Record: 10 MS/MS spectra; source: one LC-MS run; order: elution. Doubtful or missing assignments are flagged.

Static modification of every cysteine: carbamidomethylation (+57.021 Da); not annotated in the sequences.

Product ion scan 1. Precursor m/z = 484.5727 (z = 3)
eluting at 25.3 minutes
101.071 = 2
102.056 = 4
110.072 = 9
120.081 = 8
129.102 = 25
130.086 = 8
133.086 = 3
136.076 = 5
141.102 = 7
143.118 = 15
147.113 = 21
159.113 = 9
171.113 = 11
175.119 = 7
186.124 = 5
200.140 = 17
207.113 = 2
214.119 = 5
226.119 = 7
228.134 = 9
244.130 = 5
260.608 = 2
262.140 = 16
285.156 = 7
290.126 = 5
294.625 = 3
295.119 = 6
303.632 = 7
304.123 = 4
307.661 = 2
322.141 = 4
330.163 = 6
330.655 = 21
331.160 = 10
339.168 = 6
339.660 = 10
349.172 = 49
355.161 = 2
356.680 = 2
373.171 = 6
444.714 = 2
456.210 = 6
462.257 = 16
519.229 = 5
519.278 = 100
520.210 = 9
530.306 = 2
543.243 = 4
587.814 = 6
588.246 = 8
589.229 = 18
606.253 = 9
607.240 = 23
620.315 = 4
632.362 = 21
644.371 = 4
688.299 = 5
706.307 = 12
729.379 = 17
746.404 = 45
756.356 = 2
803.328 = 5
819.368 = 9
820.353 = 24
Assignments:
m/z 147.113: y1 +K
m/z 262.140: y2 +D
m/z 349.172: y3 +S
m/z 462.257: y4 +I
m/z 519.278: y5 +G
m/z 632.362: y6 +I
m/z 746.404: y7 +N
m/z 244.130: b2 +KN[+0.9840]
m/z 373.171: b3 +E
m/z 520.210: b4 +M[+15.9949]
m/z 260.608: b4++
m/z 607.240: b5 +S
m/z 304.123: b5++
m/z 706.307: b6 +V
m/z 820.353: b7 +N
m/z 129.102: y1-H2O
m/z 130.086: y1-NH3
m/z 331.160: y3-H2O
m/z 729.379: y7-NH3
m/z 226.119: b2-H2O
m/z 355.161: b3-H2O
m/z 456.210: b4-CH4SO
m/z 543.243: b5-CH4SO
m/z 589.229: b5-H2O
m/z 295.119: b5-H2O++
m/z 688.299: b6-H2O
m/z 756.356: b7-CH4SO
m/z 803.328: b7-NH3
m/z 143.118: IG-CO internal
m/z 171.113: IG internal
m/z 186.124: VN-CO internal
m/z 200.140: NI-CO internal
m/z 214.119: VN internal
m/z 228.134: NI internal
m/z 285.156: NIG internal
m/z 102.056: Imm-E
Ranking: {"KN[+0.9840]EM[+15.9949]SVNIGISDK": "98%"}
PTMs: deamidation on N2 and oxidation on M4; Calculated mass: 1450.6974 Da; Measured neutral mass: 1450.696 Da

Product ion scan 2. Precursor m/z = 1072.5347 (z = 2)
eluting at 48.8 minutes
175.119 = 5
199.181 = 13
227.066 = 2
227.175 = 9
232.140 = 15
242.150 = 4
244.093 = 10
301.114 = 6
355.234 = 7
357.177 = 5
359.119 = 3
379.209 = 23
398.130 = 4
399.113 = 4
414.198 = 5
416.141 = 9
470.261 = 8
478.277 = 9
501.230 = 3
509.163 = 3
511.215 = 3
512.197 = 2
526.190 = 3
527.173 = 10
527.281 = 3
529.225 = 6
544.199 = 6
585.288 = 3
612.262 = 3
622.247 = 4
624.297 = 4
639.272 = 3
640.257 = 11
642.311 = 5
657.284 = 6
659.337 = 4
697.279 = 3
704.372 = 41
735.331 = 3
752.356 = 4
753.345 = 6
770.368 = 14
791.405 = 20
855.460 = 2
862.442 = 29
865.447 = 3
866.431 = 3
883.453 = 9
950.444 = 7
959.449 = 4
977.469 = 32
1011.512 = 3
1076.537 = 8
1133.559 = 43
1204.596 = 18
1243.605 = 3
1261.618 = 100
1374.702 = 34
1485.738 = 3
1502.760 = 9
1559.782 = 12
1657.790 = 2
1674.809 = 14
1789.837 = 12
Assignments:
m/z 175.119: y1 +R
m/z 232.140: y2 +G
m/z 379.209: y3 +F
m/z 478.277: y4 +V
m/z 704.372: y6 +PE
m/z 791.405: y7 +S
m/z 862.442: y8 +A
m/z 977.469: y9 +D
m/z 1076.537: y10 +V
m/z 1133.559: y11 +G
m/z 1204.596: y12 +A
m/z 1261.618: y13 +G
m/z 1374.702: y14 +I
m/z 1502.760: y15 +Q
m/z 1559.782: y16 +G
m/z 1674.809: y17 +N[+0.9840]
m/z 1789.837: y18 +D
m/z 959.449: y19++ +Q
m/z 227.175: b2 +LL
m/z 355.234: b3 +Q
m/z 470.261: b4 +D
m/z 585.288: b5 +N[+0.9840]
m/z 642.311: b6 +G
m/z 770.368: b7 +Q
m/z 883.453: b8 +I
m/z 1011.512: b10 +GA
m/z 1243.605: y13-H2O
m/z 1485.738: y15-NH3
m/z 1657.790: y17-NH3
m/z 950.444: y19-H2O++
m/z 624.297: b6-H2O
m/z 752.356: b7-H2O
m/z 753.345: b7-NH3
m/z 865.447: b8-H2O
m/z 866.431: b8-NH3
m/z 199.181: a2
m/z 855.460: a8
m/z 242.150: LQ internal
m/z 244.093: QD internal
m/z 301.114: N[+0.9840]GQ internal
m/z 357.177: LQD internal
m/z 359.119: QDN[+0.9840] internal
m/z 414.198: N[+0.9840]GQI internal
m/z 416.141: QDN[+0.9840]G internal
Ranking: {"LLQDN[+0.9840]GQIGAGVDASPEVFGR": "99%"}
PTMs: deamidation on N5; Calculated mass: 2143.0546 Da; Measured neutral mass: 2143.055 Da

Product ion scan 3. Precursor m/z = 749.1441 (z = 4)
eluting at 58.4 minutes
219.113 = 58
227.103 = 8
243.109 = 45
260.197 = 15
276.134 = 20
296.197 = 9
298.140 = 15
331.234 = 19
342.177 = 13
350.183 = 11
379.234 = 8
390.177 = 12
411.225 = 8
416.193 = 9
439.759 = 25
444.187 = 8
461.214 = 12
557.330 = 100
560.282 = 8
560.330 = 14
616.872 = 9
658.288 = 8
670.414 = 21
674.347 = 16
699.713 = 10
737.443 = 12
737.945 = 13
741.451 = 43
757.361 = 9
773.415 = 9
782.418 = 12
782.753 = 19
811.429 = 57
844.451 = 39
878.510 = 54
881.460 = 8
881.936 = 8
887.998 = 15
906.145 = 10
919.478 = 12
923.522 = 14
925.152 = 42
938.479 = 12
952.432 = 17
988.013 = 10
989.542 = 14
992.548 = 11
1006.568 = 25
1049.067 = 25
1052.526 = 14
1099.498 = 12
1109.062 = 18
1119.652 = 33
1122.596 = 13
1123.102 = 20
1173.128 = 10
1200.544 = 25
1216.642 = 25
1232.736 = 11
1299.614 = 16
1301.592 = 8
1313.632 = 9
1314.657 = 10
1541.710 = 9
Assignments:
m/z 260.197: y2 +LK
m/z 331.234: y3 +A
m/z 557.330: y5 +PE
m/z 670.414: y6 +I
m/z 741.451: y7 +A
m/z 878.510: y8 +H
m/z 439.759: y8++
m/z 1006.568: y9 +Q
m/z 1119.652: y10 +L
m/z 560.330: y10++
m/z 1232.736: y11 +I
m/z 616.872: y11++
m/z 737.443: y14++ +AGL
m/z 887.998: y16++ +WD
m/z 923.522: y17++ +A
m/z 1049.067: y20++ +GGH
m/z 699.713: y20+++
m/z 1122.596: y21++ +F
m/z 1173.128: y22++ +T
m/z 782.418: y22+++
m/z 1216.642: y23++ +S
m/z 811.429: y23+++
m/z 844.451: y24+++ +V
m/z 906.145: y26+++ +GQ
m/z 925.152: y27+++ +G
m/z 219.113: b2 +AF
m/z 276.134: b3 +G
m/z 461.214: b5 +GQ
m/z 560.282: b6 +V
m/z 989.542: y9-NH3
m/z 444.187: b5-NH3
m/z 1200.544: b13-NH3
m/z 227.103: PE internal
m/z 243.109: GGQ internal
m/z 298.140: PEA internal
m/z 342.177: GGQV internal
m/z 390.177: FGGQ internal
m/z 411.225: AIPE internal
m/z 737.945: y14++ M+1
m/z 782.753: y22+++ M+1
m/z 1123.102: y21++ M+1
Ranking: {"AFGGQVSTFGGHAWDAGLILQHAIPEALK as its M+2 isotope": "99%"}
PTMs: none; Calculated mass: 2990.5403 Da; Measured neutral mass: 2992.547 Da (M+2 peak)

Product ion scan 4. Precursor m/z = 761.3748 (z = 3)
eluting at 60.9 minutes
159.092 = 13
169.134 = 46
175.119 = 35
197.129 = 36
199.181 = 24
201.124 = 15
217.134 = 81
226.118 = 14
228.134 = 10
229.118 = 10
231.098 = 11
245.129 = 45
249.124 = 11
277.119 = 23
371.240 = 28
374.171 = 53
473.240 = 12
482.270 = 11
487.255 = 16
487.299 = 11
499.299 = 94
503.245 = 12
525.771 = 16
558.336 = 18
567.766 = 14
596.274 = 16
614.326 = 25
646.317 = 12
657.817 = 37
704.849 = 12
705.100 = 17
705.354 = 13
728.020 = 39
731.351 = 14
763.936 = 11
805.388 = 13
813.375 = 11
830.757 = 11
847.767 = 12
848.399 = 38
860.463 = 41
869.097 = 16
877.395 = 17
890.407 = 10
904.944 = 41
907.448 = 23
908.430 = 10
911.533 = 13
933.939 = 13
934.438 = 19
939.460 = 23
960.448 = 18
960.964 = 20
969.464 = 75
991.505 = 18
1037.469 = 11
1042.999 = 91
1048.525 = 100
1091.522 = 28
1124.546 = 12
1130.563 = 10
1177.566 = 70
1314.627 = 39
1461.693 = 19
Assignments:
m/z 175.119: y1 +R
m/z 371.240: y3 +PV
m/z 499.299: y4 +Q
m/z 614.326: y5 +D
m/z 860.463: y7 +VF
m/z 991.505: y8 +M
m/z 1048.525: y9 +G
m/z 1177.566: y10 +E
m/z 1314.627: y11 +H
m/z 657.817: y11++
m/z 1461.693: y12 +F
m/z 731.351: y12++
m/z 848.399: y14++ +SF
m/z 904.944: y15++ +L
m/z 969.464: y16++ +E
m/z 1042.999: y17++ +F
m/z 1091.522: y18++ +P
m/z 728.020: y18+++
m/z 197.129: b2 +VP
m/z 473.240: b4 +FE
m/z 482.270: y4-NH3
m/z 487.255: y8-H2O++
m/z 169.134: a2
m/z 201.124: LS internal
m/z 217.134: PF-CO internal
m/z 226.118: QP internal
m/z 245.129: PF internal
m/z 249.124: FE-CO internal
m/z 277.119: FE internal
m/z 374.171: PFE internal
Ranking: {"VPFELSFFHEGMVFDQPVR as its M+1 isotope": "99%"}
PTMs: none; Calculated mass: 2280.1038 Da; Measured neutral mass: 2281.103 Da (M+1 peak)

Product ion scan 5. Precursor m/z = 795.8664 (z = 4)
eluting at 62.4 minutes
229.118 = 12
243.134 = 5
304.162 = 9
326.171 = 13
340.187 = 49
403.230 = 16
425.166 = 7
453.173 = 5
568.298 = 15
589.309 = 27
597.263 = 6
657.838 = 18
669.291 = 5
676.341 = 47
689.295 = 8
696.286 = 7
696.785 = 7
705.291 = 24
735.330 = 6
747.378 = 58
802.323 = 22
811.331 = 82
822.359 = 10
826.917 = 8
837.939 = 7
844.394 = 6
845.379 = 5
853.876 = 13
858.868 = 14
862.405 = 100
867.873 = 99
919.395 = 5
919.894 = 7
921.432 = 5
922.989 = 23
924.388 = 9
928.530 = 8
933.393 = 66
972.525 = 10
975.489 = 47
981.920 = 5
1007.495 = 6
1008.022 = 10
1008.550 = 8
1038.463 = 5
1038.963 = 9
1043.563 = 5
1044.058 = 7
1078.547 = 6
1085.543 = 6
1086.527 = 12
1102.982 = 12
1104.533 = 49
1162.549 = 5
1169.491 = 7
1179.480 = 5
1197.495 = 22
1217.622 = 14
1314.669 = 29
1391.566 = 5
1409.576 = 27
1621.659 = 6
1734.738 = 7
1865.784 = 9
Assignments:
m/z 304.162: y2 +ER
m/z 403.230: y3 +V
m/z 589.309: y4 +W
m/z 676.341: y5 +S
m/z 747.378: y6 +A
m/z 862.405: y7 +D
m/z 975.489: y8 +I
m/z 1104.533: y9 +E
m/z 1217.622: y10 +L
m/z 1314.669: y11 +P
m/z 657.838: y11++
m/z 453.173: b4
m/z 1197.495: b9
m/z 1409.576: b11 +PD
m/z 705.291: b11++
m/z 1621.659: b13 +PD
m/z 811.331: b13++
m/z 1734.738: b14 +L
m/z 867.873: b14++
m/z 1865.784: b15 +M
m/z 933.393: b15++
m/z 981.920: b16++ +P
m/z 1038.463: b17++ +L
m/z 1102.982: b18++ +E
m/z 844.394: y7-H2O
m/z 845.379: y7-NH3
m/z 1086.527: y9-H2O
m/z 1179.480: b9-H2O
m/z 1391.566: b11-H2O
m/z 696.286: b11-H2O++
m/z 802.323: b13-H2O++
m/z 858.868: b14-H2O++
m/z 924.388: b15-H2O++
m/z 229.118: DL internal
m/z 243.134: LE internal
m/z 326.171: PDL internal
m/z 340.187: PLE internal
m/z 425.166: PDPD internal
m/z 568.298: PLEID internal
m/z 669.291: PDPDLM internal
m/z 696.785: b11-H2O++ M+1
m/z 1038.963: b17++ M+1
Ranking: {"EDAHDYRYFPDPDLMPLEIDASWVER as its M+1 isotope": "99%"}
PTMs: none; Calculated mass: 3178.4342 Da; Measured neutral mass: 3179.436 Da (M+1 peak)

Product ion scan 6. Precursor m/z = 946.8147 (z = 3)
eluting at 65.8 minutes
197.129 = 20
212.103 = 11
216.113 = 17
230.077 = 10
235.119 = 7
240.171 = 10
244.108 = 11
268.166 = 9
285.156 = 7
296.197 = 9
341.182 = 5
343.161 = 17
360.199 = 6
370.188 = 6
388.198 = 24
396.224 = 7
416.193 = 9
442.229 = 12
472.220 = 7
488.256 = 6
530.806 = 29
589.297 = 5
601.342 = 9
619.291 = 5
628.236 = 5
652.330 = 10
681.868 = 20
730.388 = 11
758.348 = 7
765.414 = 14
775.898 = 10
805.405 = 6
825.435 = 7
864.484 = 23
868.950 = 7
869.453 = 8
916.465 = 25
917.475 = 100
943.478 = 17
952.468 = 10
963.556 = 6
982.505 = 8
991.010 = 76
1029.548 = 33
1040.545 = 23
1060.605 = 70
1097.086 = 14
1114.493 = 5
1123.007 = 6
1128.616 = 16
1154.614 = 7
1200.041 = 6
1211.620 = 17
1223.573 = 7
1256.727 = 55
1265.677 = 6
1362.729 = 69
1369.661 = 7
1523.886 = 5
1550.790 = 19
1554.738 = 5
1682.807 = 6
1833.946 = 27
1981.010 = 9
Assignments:
m/z 360.199: y3 +GQR
m/z 488.256: y4 +Q
m/z 601.342: y5 +L
m/z 730.388: y6 +E
m/z 916.465: y7 +W
m/z 1029.548: y8 +L
m/z 1128.616: y9 +V
m/z 1265.677: y10 +H
m/z 1362.729: y11 +P
m/z 681.868: y11++
m/z 1550.790: y13 +GM
m/z 775.898: y13++
m/z 825.435: y14++ +V
m/z 868.950: y15++ +S
m/z 1833.946: y16 +P
m/z 917.475: y16++
m/z 1981.010: y17 +F
m/z 991.010: y17++
m/z 1040.545: y18++ +V
m/z 1097.086: y19++ +L
m/z 1211.620: y21++ +NN[+0.9840]
m/z 416.193: b4
m/z 758.348: b7 +NN[+0.9840]L
m/z 982.505: y17-NH3++
m/z 212.103: b3-H2O
m/z 628.236: b6-NH3
m/z 1554.738: b15-H2O
m/z 388.198: a4
m/z 216.113: GW-CO internal
m/z 230.077: NN[+0.9840] internal
m/z 235.119: PH internal
m/z 244.108: GW internal
m/z 341.182: PSVG internal
m/z 343.161: NN[+0.9840]L internal
m/z 442.229: NN[+0.9840]LV internal
m/z 472.220: PSVGM internal
m/z 869.453: y15++ M+1
Ranking: {"ATGWNN[+0.9840]LVFPSVGMPHVLWELQGQR as its M+1 isotope": "70%", "ATGWN[+0.9840]NLVFPSVGMPHVLWELQGQR as its M+1 isotope": "20%"}
Measured neutral mass: 2837.422 Da (M+1 peak)

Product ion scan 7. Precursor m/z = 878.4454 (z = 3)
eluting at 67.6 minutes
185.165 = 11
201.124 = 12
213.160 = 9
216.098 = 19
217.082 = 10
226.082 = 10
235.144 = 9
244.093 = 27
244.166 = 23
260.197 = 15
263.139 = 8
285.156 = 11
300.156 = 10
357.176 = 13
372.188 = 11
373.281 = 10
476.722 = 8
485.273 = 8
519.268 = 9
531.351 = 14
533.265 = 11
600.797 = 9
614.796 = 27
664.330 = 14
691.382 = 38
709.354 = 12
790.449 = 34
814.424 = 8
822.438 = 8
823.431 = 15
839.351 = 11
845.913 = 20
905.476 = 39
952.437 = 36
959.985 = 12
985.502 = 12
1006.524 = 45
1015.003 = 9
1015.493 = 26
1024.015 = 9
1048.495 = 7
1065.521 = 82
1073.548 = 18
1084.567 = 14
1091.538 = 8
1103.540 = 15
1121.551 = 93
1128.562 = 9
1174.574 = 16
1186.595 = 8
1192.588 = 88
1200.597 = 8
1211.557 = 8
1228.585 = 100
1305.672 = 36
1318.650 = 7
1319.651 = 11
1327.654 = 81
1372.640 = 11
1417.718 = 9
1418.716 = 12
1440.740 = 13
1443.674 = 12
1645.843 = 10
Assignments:
m/z 260.197: y2 +LK
m/z 373.281: y3 +L
m/z 531.351: y5 +SA
m/z 691.382: y6 +C
m/z 790.449: y7 +V
m/z 905.476: y8 +D
m/z 1006.524: y9 +T
m/z 1121.551: y10 +D
m/z 1192.588: y11 +A
m/z 1305.672: y12 +L
m/z 244.093: b2 +NE
m/z 357.176: b3 +L
m/z 839.351: b7
m/z 952.437: b8 +L
m/z 476.722: b8++
m/z 1065.521: b9 +L
m/z 533.265: b9++
m/z 1228.585: b10 +Y
m/z 614.796: b10++
m/z 1327.654: b11 +V
m/z 664.330: b11++
m/z 1440.740: b12 +L
m/z 1103.540: y10-H2O
m/z 1174.574: y11-H2O
m/z 226.082: b2-H2O
m/z 1048.495: b9-NH3
m/z 1211.557: b10-NH3
m/z 216.098: a2
m/z 1200.597: a10
m/z 185.165: VL-CO internal
m/z 213.160: VL internal
m/z 217.082: DT internal
m/z 235.144: YV-CO internal
m/z 263.139: YV internal
m/z 300.156: LAD internal
Ranking: {"NELDTEHLLYVLADTDVCSALLK as its M+1 isotope": "99%"}
PTMs: only the fixed ones; Calculated mass: 2631.3102 Da; Measured neutral mass: 2632.314 Da (M+1 peak)

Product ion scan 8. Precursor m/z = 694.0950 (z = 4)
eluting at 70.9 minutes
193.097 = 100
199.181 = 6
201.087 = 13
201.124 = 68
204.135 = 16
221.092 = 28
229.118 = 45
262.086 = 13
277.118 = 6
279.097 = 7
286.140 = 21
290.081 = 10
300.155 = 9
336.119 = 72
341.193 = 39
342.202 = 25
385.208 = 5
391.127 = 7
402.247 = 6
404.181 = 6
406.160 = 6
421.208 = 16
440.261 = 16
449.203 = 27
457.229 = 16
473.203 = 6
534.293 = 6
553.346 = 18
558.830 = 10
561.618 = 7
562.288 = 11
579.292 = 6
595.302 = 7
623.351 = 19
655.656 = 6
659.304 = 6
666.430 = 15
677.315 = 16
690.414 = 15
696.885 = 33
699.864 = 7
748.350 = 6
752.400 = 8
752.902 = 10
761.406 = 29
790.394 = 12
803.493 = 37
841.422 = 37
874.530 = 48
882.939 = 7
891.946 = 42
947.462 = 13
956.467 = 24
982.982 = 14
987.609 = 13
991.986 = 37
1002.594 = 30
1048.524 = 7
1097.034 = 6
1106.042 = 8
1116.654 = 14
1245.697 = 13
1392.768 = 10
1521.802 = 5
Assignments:
m/z 204.135: y2 +GK
m/z 341.193: y3 +H
m/z 440.261: y4 +V
m/z 553.346: y5 +L
m/z 666.430: y6 +L
m/z 803.493: y7 +H
m/z 402.247: y7++
m/z 874.530: y8 +A
m/z 987.609: y9 +I
m/z 1116.654: y10 +E
m/z 558.830: y10++
m/z 1245.697: y11 +E
m/z 623.351: y11++
m/z 1392.768: y12 +F
m/z 696.885: y12++
m/z 1521.802: y13 +E
m/z 761.406: y13++
m/z 841.422: y14++ +C
m/z 891.946: y15++ +T
m/z 956.467: y16++ +E
m/z 991.986: y17++ +A
m/z 1048.524: y18++ +I
m/z 1106.042: y19++ +D
m/z 221.092: b2 +GY
m/z 336.119: b3 +D
m/z 449.203: b4 +I
m/z 562.288: b5 +L
m/z 677.315: b6 +D
m/z 790.394: b7 +I
m/z 752.400: y13-H2O++
m/z 882.939: y15-H2O++
m/z 947.462: y16-H2O++
m/z 982.982: y17-H2O++
m/z 1097.034: y19-H2O++
m/z 659.304: b6-H2O
m/z 193.097: a2
m/z 421.208: a4
m/z 534.293: a5
m/z 201.087: AE internal
m/z 201.124: DI-CO internal
m/z 229.118: DI internal
m/z 262.086: TC internal
m/z 277.118: EF internal
m/z 279.097: YD internal
m/z 290.081: CE internal
m/z 300.155: DIA internal
m/z 342.202: DIL internal
m/z 391.127: ETC internal
m/z 406.160: EFE internal
m/z 457.229: DILD internal
m/z 752.902: y13-H2O++ M+1
Ranking: {"GYDILDIAETCEFEEIAHLLVHGK as its M+1 isotope": "99%"}
PTMs: only the fixed ones; Calculated mass: 2771.3476 Da; Measured neutral mass: 2772.351 Da (M+1 peak)

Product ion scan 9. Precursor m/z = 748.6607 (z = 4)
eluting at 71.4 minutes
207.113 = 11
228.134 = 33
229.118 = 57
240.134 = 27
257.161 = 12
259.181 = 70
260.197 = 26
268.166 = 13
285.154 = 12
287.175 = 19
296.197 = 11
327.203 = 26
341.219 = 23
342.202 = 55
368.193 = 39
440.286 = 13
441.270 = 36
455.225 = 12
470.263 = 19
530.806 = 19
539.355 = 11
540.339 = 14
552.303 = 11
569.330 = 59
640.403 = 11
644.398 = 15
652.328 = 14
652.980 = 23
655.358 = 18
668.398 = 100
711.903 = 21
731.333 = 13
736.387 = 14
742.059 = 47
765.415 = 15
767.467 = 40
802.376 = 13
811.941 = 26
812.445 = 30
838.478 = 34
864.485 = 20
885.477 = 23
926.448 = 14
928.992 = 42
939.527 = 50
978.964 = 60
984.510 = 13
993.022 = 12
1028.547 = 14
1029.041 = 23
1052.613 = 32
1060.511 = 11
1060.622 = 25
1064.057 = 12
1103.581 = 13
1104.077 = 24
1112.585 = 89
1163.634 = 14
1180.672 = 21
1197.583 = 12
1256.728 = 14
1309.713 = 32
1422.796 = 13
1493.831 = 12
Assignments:
m/z 260.197: y2 +LK
m/z 644.398: y6
m/z 838.478: y8 +GH
m/z 939.527: y9 +T
m/z 470.263: y9++
m/z 1052.613: y10 +L
m/z 1180.672: y11 +Q
m/z 1309.713: y12 +E
m/z 655.358: y12++
m/z 1422.796: y13 +L
m/z 711.903: y13++
m/z 1493.831: y14 +A
m/z 811.941: y15++ +E
m/z 885.477: y16++ +F
m/z 928.992: y17++ +S
m/z 993.022: y18++ +Q
m/z 1028.547: y19++ +A
m/z 1064.057: y20++ +A
m/z 1112.585: y21++ +P
m/z 742.059: y21+++
m/z 229.118: b2 +VE
m/z 342.202: b3 +L
m/z 441.270: b4 +V
m/z 569.330: b5 +Q
m/z 668.398: b6 +V
m/z 767.467: b7 +V
m/z 1163.634: y11-NH3
m/z 984.510: y18-NH3++
m/z 1103.581: y21-H2O++
m/z 1104.077: y21-NH3++
m/z 552.303: b5-NH3
m/z 640.403: a6
m/z 228.134: VQ internal
m/z 240.134: PAA internal
m/z 268.166: VPA internal
m/z 296.197: VVP internal
m/z 327.203: VQV internal
m/z 341.219: LVQ internal
m/z 368.193: PAAQ internal
m/z 440.286: LVQV internal
m/z 455.225: PAAQS internal
m/z 812.445: y15++ M+1
m/z 1029.041: y19++ M+1
Ranking: {"VELVQVVPAAQSFEALEQLTGHAEAILK as its M+1 isotope": "99%"}
PTMs: none; Calculated mass: 2989.6124 Da; Measured neutral mass: 2990.614 Da (M+1 peak)

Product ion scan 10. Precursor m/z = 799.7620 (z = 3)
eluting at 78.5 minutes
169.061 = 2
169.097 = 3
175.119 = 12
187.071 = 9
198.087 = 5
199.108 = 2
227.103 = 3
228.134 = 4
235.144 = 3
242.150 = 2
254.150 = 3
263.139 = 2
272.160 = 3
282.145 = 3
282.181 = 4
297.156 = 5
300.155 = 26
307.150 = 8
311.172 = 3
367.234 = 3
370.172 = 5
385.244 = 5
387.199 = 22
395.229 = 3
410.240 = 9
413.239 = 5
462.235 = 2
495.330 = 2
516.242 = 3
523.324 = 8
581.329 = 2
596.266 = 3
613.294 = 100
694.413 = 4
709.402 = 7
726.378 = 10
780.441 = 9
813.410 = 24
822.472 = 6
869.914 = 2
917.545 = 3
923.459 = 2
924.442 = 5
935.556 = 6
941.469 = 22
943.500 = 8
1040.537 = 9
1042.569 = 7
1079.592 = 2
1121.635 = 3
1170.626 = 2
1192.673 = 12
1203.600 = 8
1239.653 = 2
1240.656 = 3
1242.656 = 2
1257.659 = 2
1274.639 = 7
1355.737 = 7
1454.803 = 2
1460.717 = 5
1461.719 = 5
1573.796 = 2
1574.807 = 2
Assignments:
m/z 175.119: y1 +R
m/z 387.199: y3 +PD
m/z 516.242: y4 +E
m/z 613.294: y5 +P
m/z 307.150: y5++
m/z 726.378: y6 +I
m/z 813.410: y7 +S
m/z 941.469: y8 +Q
m/z 1040.537: y9 +V
m/z 1203.600: y10 +Y
m/z 1274.639: y11 +A
m/z 1460.717: y12 +W
m/z 1573.796: y13 +L
m/z 943.500: y16++ +ALQ
m/z 187.071: b2 +EG
m/z 300.155: b3 +L
m/z 413.239: b4 +L
m/z 581.329: b6 +PA
m/z 694.413: b7 +L
m/z 822.472: b8 +Q
m/z 935.556: b9 +L
m/z 1121.635: b10 +W
m/z 1192.673: b11 +A
m/z 1355.737: b12 +Y
m/z 1454.803: b13 +V
m/z 370.172: y3-NH3
m/z 596.266: y5-NH3
m/z 923.459: y8-H2O
m/z 924.442: y8-NH3
m/z 462.235: y8-H2O++
m/z 169.061: b2-H2O
m/z 282.145: b3-H2O
m/z 395.229: b4-H2O
m/z 917.545: b9-H2O
m/z 272.160: a3
m/z 385.244: a4
m/z 169.097: PA internal
m/z 199.108: PE-CO internal
m/z 227.103: PE internal
m/z 228.134: VQ internal
m/z 235.144: YV-CO internal
m/z 242.150: LQ internal
m/z 263.139: YV internal
m/z 282.181: LPA internal
m/z 410.240: PALQ internal
m/z 523.324: PALQL internal
m/z 709.402: PALQLW internal
m/z 1461.719: y12 M+1
m/z 1574.807: y13 M+1
Ranking: {"EGLLPALQLWAYVQSIPEPDR as its M+2 isotope": "99%"}
PTMs: none; Calculated mass: 2394.2583 Da; Measured neutral mass: 2396.264 Da (M+2 peak)

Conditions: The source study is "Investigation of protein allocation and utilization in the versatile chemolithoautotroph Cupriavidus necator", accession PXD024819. organism=Cupriavidus necator H16. The protease used was trypsin. Instrument: Q Exactive HF (fragmentation by HCD).